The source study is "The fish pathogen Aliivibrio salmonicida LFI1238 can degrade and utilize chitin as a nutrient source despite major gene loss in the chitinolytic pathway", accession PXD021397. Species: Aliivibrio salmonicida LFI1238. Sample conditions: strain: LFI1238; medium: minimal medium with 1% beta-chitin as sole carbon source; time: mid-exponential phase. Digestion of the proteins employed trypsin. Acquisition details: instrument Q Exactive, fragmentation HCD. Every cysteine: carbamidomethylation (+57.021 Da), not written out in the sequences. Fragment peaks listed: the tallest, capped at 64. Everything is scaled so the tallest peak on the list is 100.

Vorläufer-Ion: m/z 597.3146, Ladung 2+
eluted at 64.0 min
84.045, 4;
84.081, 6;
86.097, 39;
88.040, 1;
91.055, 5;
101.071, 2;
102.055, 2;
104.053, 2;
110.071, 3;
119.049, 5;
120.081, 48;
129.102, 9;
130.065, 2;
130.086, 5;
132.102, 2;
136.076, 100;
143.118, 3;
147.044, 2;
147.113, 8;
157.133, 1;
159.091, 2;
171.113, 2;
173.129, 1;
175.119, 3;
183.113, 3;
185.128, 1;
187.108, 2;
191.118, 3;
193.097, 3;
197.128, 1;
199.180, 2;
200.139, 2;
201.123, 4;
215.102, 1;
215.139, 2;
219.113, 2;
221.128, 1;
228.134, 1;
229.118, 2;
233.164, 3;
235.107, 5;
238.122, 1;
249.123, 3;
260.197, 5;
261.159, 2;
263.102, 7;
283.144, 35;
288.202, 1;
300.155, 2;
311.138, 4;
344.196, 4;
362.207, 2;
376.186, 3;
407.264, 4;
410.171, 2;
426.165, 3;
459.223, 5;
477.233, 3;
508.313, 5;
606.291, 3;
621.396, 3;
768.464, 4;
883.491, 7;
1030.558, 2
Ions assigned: 147.113: y1, 260.197: y2, 407.264: y3, 508.313: y4, 621.396: y5, 768.464: y6, 883.491: y7, 1030.558: y8, 311.138: b2, 426.165: b3, 129.102: y1-H2O, 130.086: y1-NH3, 283.144: a2, 197.128: internal LT-H2O, 215.139: internal LT, 221.128: internal TF-CO, 233.164: internal FL-CO, 235.107: internal FD-CO, 249.123: internal TF, 261.159: internal FL, 263.102: internal FD, 344.196: internal FLT-H2O, 362.207: internal FLT, 376.186: internal DFL, 410.171: internal FDF, 477.233: internal DFLT, 84.081: K-NH3 immonium, 86.097: L/I immonium, 88.040: D immonium, 120.081: F immonium, 136.076: Y immonium
Best match: YFDFLTFLK
P(correct): 0.99
Elemental formula: C62H84N10O14 | Calculated mass: 1192.6168 Da | Mass error: -1.8 ppm | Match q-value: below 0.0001 | Protein match: ABC transporter, ATP-binding domain (VSAL_I2482, B6EKB2) | Residues: 937-945 | Observed mass: 1192.615 Da | Residues the ladder does not order: none